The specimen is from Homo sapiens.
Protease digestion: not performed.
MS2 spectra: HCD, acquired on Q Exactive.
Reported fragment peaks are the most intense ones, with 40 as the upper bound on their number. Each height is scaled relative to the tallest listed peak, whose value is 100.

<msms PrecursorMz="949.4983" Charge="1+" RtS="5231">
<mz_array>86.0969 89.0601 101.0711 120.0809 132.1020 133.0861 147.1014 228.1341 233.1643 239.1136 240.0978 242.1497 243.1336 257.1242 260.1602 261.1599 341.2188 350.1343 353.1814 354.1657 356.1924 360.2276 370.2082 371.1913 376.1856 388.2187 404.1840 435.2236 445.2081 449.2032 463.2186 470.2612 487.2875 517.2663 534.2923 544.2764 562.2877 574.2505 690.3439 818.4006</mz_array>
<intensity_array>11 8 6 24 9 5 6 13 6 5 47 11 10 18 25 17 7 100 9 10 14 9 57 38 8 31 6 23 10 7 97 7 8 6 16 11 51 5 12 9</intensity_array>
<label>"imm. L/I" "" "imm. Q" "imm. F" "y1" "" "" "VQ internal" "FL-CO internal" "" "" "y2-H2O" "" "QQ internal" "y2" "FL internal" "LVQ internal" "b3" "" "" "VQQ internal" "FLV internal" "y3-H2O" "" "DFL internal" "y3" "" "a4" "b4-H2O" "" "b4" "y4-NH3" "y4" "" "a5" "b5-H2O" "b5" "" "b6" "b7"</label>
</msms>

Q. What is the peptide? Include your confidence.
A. SDFLVQQL
How sure: almost certain, 99%

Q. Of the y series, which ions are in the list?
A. y1, y2, y3 and y4.